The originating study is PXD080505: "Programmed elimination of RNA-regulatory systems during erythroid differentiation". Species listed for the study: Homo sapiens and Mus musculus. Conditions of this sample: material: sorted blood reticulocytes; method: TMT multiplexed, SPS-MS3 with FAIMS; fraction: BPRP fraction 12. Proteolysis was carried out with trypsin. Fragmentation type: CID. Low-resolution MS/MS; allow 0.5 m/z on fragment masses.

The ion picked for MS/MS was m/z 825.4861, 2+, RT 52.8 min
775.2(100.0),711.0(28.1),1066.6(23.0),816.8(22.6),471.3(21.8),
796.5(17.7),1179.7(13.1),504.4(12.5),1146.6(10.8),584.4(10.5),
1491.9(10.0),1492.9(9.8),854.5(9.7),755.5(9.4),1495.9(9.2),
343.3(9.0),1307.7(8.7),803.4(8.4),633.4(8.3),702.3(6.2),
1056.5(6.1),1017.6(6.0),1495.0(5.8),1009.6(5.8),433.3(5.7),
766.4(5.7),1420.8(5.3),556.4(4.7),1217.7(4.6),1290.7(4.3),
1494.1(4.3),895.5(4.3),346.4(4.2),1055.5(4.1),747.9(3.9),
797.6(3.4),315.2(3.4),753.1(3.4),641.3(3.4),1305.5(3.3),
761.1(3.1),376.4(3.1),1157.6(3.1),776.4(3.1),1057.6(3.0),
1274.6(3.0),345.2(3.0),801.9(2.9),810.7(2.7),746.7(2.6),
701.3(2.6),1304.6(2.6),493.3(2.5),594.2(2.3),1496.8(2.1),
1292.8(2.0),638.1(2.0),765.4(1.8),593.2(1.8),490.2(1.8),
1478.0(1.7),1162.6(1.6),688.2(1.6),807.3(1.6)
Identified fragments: 1066.6 = y8, 816.8 = precursor-H2O++, 471.3 = b2, 796.5 = y5, 1179.7 = y9, 504.4 = y3, 1146.6 = b8, 584.4 = b3, 854.5 = b6, 755.5 = b5, 343.3 = b1, 1307.7 = y10, 633.4 = y4, 1017.6 = b7, 1009.6 = y7, 433.3 = y2, 556.4 = a3, 1217.7 = b9, 1290.7 = y10-NH3, 895.5 = y6, 797.6 = y5 isotope, 315.2 = a1, 641.3 = b4, 376.4 = y1, 1274.6 = b10, 1162.6 = y9-NH3
Call: (+229.16)-LQIGNVYEAGK(+229.16) [likely, 65%]; (+229.16)-LQLGNVYEAGK(+229.16) [unlikely, 30%]
Leucine and isoleucine cannot be told apart here.
Precursor neutral mass: 1648.958 Da